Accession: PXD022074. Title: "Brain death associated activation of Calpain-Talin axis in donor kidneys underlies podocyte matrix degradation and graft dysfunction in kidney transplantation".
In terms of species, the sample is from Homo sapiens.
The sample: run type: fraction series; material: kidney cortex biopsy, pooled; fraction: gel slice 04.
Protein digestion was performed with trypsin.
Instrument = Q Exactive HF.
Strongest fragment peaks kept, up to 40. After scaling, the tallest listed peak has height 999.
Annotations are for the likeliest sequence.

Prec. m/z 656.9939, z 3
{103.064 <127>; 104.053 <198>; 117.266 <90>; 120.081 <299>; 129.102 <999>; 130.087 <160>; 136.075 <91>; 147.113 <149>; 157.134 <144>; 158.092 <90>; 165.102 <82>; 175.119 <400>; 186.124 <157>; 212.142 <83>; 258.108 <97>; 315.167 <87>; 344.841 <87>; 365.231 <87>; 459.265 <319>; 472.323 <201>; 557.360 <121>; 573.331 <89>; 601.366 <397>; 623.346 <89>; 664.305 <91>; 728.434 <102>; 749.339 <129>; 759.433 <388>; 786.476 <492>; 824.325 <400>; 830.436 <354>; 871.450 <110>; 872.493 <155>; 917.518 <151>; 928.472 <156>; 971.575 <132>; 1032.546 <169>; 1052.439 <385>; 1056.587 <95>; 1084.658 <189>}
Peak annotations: 175.119 y1+ | 472.323 y4+ | 601.366 y5+ | 365.231 y6++ | 786.476 y7+ | 917.518 y8+ | 459.265 y8++ | 1032.546 y9+ | 573.331 y10++ | 664.305 b6+ | 824.325 b7+ | 1052.439 b9+ | 749.339 b13++ | 158.092 y1-NH3+ | 186.124 internal GK | 315.167 internal GKE | 104.053 immonium M | 120.081 immonium F
Proposed peptide: ADRFSSC(+57.02)IDMGKELLAR
Confidence: 0.99
Modified residues: carbamidomethylation on C7
Elemental formula: C82H137N25O27S2
Mass error: +2.1 ppm
Share of listed intensity explained: 51%
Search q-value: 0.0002
Species: Homo sapiens
Measured neutral mass: 1967.960 Da
Stretches of unproven order: A1-S6, L14-A16